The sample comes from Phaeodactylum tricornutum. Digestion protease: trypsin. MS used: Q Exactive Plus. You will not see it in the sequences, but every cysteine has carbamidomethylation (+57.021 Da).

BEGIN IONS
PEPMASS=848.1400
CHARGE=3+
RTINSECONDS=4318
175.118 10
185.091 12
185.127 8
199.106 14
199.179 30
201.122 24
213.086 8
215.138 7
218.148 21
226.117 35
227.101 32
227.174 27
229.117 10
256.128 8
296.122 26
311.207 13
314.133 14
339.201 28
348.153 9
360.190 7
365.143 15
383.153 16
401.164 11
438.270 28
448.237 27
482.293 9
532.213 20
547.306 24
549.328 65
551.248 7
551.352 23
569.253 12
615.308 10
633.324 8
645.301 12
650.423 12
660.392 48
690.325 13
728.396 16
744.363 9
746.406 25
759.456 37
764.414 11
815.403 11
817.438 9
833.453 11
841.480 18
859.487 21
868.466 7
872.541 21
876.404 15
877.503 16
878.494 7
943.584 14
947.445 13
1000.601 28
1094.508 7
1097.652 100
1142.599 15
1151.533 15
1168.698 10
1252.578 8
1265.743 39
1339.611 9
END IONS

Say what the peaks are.
218.148  y(2)+ +AK
448.237  y(4)+ +TE
547.306  y(5)+ +V
660.392  y(6)+ +L
759.456  y(7)+ +V
872.541  y(8)+ +L
943.584  y(9)+ +A
1000.601  y(10)+ +G
1097.652  y(11)+ +P
549.328  y(11)++
1168.698  y(12)+ +A
1265.743  y(13)+ +P
833.453  y(17)++
227.174  b(2)+ +LL
764.414  b(7)+
877.503  b(8)+ +L
201.122  y(2)-NH3+
482.293  b(5)-H2O+
746.406  b(7)-H2O+
859.487  b(8)-H2O+
199.179  a(2)+
185.091  int. SP
185.127  int. LA
199.106  int. PE-CO
215.138  int. TL
226.117  int. APG
227.101  int. PE
256.128  int. SPA
296.122  int. PES-H2O
314.133  int. PES
339.201  int. PGAL
401.164  int. PESS
438.270  int. PGALV
551.352  int. PGALVL
569.253  int. PESSPA

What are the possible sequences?
LLATTYTLPESSPAPGALVLVTEAK (99%)
Likely also present: DIESTGFAWWSGNAR, 2+, precursor 848.89. Ions: y(1)+ 175.118, b(2)+ 229.117, y(6)+ 690.325, y(7)+ 876.404, y(8)+ 947.445, y(9)+ 1094.508, y(10)+ 1151.533, y(11)+ 1252.578, y(12)+ 1339.611